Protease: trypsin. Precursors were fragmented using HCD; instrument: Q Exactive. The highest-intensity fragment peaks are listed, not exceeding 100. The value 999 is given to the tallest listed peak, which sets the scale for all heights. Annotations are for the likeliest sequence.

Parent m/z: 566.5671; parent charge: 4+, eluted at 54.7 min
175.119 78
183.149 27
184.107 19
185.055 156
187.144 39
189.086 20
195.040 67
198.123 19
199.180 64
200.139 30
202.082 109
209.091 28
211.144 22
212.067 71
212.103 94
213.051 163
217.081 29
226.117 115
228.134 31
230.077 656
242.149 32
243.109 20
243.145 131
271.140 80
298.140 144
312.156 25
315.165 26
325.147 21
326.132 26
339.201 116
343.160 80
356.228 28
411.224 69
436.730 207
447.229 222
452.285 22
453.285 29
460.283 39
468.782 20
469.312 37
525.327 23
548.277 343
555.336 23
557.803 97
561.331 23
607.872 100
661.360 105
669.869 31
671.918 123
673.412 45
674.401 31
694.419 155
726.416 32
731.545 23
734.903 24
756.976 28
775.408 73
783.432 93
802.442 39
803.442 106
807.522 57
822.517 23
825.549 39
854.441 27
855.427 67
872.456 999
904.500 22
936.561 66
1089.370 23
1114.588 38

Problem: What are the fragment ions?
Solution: 175.12 is y(1) +R; 447.23 is y(4) +NSA; 548.28 is y(5) +T; 661.36 is y(6) +I; 775.41 is y(7) +N; 872.46 is y(8) +P; 436.73 is y(8)++; 1114.59 is y(9) +K[GG]; 557.80 is y(9)++; 734.90 is y(12)++ +LQL; 783.43 is y(13)++ +P; 904.50 is y(15)++ +NK; 230.08 is b(2) +DN; 343.16 is b(3) +I; 854.44 is y(8)-H2O; 855.43 is y(8)-NH3; 212.07 is b(2)-H2O; 213.05 is b(2)-NH3; 325.15 is b(3)-H2O; 326.13 is b(3)-NH3; 202.08 is a(2); 315.17 is a(3); 183.15 is int PL-CO; 184.11 is int PN-CO; 200.14 is int NI-CO; 211.14 is int PL; 212.10 is int PN; 228.13 is int NI; 242.15 is int LQ; 243.15 is int NK; 339.20 is int PLQ; 356.23 is int LK[GG]; 452.29 is int PLQL; 469.31 is int ILNK; 694.42 is int PLQLK[GG]

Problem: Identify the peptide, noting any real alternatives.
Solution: DNILNKPLQLK[GG]PNITNSAR (confidence 0.95)

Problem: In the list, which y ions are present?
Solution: y1, y4, y5, y6, y7, y8, y9, y12, y13 and y15.

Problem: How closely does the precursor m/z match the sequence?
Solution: Compared with the calculated m/z (566.5684), the error amounts to -2.3 ppm.

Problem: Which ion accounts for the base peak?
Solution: The ion observed at m/z 872.456 is y(8). It represents the last 8 residues (PNITNSAR), charge 1+.

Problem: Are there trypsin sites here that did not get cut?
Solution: No site was missed.